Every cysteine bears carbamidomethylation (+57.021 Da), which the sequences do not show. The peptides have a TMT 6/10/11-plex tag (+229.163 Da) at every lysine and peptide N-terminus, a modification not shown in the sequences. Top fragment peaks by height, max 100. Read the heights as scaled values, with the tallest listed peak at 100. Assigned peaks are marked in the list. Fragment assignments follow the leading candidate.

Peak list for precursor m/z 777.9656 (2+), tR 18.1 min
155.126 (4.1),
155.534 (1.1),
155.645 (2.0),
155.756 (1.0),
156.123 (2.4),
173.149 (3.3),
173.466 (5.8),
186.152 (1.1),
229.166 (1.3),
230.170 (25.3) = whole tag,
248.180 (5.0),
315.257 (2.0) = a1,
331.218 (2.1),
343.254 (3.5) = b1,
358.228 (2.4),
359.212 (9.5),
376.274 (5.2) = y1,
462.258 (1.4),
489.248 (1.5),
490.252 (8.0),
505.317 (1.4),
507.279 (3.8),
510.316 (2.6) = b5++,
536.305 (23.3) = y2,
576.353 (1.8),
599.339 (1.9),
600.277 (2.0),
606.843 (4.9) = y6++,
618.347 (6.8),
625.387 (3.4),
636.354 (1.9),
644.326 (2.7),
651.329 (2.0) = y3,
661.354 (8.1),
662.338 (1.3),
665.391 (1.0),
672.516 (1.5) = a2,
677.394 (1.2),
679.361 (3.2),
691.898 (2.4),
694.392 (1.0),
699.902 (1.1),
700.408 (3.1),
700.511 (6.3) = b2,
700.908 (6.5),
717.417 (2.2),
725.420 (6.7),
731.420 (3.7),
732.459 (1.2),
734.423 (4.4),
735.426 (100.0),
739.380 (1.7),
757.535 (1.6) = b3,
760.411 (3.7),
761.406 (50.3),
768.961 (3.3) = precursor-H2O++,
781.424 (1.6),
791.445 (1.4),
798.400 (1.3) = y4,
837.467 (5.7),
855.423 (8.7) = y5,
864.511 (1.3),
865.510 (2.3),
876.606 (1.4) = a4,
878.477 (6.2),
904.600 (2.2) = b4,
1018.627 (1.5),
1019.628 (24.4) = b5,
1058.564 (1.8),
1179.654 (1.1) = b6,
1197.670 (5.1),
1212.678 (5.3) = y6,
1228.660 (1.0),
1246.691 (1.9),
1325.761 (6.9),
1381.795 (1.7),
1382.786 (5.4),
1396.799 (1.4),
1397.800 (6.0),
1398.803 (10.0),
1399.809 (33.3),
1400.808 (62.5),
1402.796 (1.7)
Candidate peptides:
1) LKGFDCK | confident, 99%
PTMs: only the fixed ones
Molecular formula: C62[13C]12H122N13[15N]3O17S
Calculated monoisotopic mass: 1553.9208 Da
Precursor error: -2.7 ppm
Matched intensity: 22%
Protein: Formate dehydrogenase (FDH, G0SGU4)
Position in protein: 184-190
Organism: Chaetomium thermophilum
Measured neutral mass: 1553.917 Da
Order taken from the database: none

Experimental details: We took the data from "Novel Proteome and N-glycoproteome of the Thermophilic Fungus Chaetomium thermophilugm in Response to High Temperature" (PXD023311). Species of origin: Thermochaetoides thermophila. Conditions of this sample: strain: CGMCC 3.17990; material: mycelium; medium: CCM medium; time: 3 days growth; temperature: 30, 50 and 55 °C mixed in one TMT set; fraction: 3. Enzyme used for proteolysis: trypsin. Instrument: Q Exactive Plus; fragmentation: HCD.